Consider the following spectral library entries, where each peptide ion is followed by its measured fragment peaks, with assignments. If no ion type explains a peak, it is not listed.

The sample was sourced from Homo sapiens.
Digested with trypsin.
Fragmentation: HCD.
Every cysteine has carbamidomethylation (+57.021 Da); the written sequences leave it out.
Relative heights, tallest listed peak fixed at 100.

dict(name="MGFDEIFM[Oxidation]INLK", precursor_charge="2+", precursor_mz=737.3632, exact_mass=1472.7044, data=[(120.08,64,"F immonium"),(130.09,6,"y1-NH3"),(147.11,25,"y1"),(189.07,30,"b2"),(245.08,8,"internal DE"),(260.20,15,"y2"),(263.11,14,"internal FD"),(320.13,13,"internal GFD"),(336.14,29,"b3"),(357.21,8,"y3-NH3"),(374.24,59,"y3"),(392.15,8,"internal FDE"),(433.15,7,"b4-H2O"),(449.17,10,"internal GFDE"),(451.17,41,"b4"),(487.33,36,"y4"),(552.22,6,"a5"),(562.20,10,"b5-H2O"),(580.21,27,"b5"),(634.36,30,"y5"),(643.34,9,"y10²⁺"),(665.30,13,"a6"),(693.29,16,"b6"),(705.37,25,"precursor-CH4SO²⁺"),(717.44,14,"y6-CH4SO"),(728.36,17,"precursor-H2O²⁺"),(728.86,21,"precursor-NH3²⁺"),(781.43,100,"y6"),(894.52,49,"y7"),(1023.56,28,"y8"),(1074.58,7,"y9-CH4SO"),(1100.49,8,"b9"),(1138.59,46,"y9"),(1285.67,7,"y10"),(1342.69,17,"y11")])
Est. probability: 99%